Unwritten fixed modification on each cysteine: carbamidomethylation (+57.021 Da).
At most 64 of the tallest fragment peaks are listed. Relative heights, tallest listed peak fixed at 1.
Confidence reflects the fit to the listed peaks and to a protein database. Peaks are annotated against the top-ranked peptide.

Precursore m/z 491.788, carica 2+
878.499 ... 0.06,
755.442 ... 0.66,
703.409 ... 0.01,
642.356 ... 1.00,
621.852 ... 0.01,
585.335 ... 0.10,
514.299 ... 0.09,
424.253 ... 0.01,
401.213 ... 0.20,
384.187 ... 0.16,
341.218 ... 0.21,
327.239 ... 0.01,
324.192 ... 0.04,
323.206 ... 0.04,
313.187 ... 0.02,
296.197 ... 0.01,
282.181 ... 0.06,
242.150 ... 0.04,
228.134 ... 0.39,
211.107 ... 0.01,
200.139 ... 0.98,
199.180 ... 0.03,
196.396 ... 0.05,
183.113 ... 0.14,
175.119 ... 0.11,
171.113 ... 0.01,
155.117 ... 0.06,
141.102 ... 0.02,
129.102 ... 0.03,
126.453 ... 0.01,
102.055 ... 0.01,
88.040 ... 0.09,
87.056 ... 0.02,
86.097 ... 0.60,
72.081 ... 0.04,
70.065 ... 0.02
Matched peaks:
175.119,y1 +R
401.213,y3 +PE
514.299,y4 +I
585.335,y5 +A
642.356,y6 +G
755.442,y7 +L
228.134,b2 +NL
341.218,b3 +L
384.187,y3-NH3
211.107,b2-NH3
323.206,b3-H2O
324.192,b3-NH3
87.056,a1
200.139,a2
171.113,int LG
242.150,int LGA
282.181,int AIP
70.065,P immonium
86.097,L/I immonium
102.055,E immonium
Suggested sequence: NLLGAIPER (confidence 0.99)
Mods: none; Intensity explained: 89%; Bond coverage: 6 of 8; Protein's organism: Sordaria macrospora; Measured neutral mass: 981.561 Da

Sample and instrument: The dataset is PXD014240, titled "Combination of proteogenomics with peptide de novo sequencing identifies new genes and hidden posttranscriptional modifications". The sample material stems from Sordaria macrospora. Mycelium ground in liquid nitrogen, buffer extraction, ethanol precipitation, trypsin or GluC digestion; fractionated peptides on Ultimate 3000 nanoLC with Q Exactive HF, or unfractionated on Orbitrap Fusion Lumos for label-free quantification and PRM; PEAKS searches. Conditions of this sample: strain: R19027 (wild type); genotype: wild type; genome: PRJNA391581; material: mycelium; time: 7 days; medium: BMM liquid medium; method: trypsin digestion, pH 8. Peptides were produced with trypsin as the protease.